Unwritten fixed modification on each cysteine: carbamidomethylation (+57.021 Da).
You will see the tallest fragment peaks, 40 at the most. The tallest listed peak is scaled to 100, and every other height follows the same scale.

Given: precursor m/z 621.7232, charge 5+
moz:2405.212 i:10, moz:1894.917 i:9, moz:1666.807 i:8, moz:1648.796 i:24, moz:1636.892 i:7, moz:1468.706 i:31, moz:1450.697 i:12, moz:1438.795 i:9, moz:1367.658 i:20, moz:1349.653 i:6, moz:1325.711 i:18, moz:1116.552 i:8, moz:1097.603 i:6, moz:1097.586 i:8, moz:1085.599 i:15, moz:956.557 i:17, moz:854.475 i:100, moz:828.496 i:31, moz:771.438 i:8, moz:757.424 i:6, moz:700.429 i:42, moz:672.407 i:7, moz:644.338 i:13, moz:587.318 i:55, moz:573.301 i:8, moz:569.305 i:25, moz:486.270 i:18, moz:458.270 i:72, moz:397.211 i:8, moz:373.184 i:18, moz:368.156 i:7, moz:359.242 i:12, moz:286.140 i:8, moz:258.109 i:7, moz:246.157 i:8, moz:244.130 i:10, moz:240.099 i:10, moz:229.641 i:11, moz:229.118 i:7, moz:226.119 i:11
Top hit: RTDLTIATEDHNTPTLDIDKPIADPVSR (99%)
Elemental formula: C132H218N38O48; Precursor mass error: +0.3 ppm; Intensity explained: 74%; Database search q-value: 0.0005; Protein: 3-isopropylmalate dehydratase large subunit (leuC2, A0ABY3YYR6); Residues: 53-80; Protein's organism: Streptomyces rimosus; Measured neutral mass: 3103.580 Da; Stretches of unproven order: R1-D3, T8-D10, H11-N12, P14-T15, D19-K20, P25-R28
Fragment annotation:
moz:2405.212 i:10 ann:y22, moz:1894.917 i:9 ann:b17, moz:1666.807 i:8 ann:b15, moz:1648.796 i:24 ann:b15-H2O, moz:1636.892 i:7 ann:y15, moz:1468.706 i:31 ann:b13, moz:1450.697 i:12 ann:b13-H2O, moz:1438.795 i:9 ann:y13, moz:1367.658 i:20 ann:b12, moz:1349.653 i:6 ann:b12-H2O, moz:1325.711 i:18 ann:y12, moz:1116.552 i:8 ann:b10, moz:1097.603 i:6 ann:y10, moz:1097.586 i:8 ann:?, moz:1085.599 i:15 ann:?, moz:956.557 i:17 ann:?, moz:854.475 i:100 ann:y8, moz:828.496 i:31 ann:?, moz:771.438 i:8 ann:b7, moz:757.424 i:6 ann:y7, moz:700.429 i:42 ann:?, moz:672.407 i:7 ann:?, moz:644.338 i:13 ann:y6, moz:587.318 i:55 ann:b5, moz:573.301 i:8 ann:y5, moz:569.305 i:25 ann:b5-H2O, moz:486.270 i:18 ann:b4, moz:458.270 i:72 ann:y4, moz:397.211 i:8 ann:int(PIAD), moz:373.184 i:18 ann:b3, moz:368.156 i:7 ann:?, moz:359.242 i:12 ann:?, moz:286.140 i:8 ann:?, moz:258.109 i:7 ann:?, moz:246.157 i:8 ann:?, moz:244.130 i:10 ann:int(DK), moz:240.099 i:10 ann:?, moz:229.641 i:11 ann:y4 2+, moz:229.118 i:7 ann:int(DL), moz:226.119 i:11 ann:?

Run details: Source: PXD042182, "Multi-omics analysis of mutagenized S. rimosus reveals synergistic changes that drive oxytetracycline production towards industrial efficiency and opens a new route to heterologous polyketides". The sample was sourced from Streptomyces rimosus subsp. rimosus. The sample: material: cells. The sample was digested using trypsin. Instrument | Q Exactive HF. Multiply charged fragments may be listed at their singly charged m/z, since the data were charge-deconvoluted.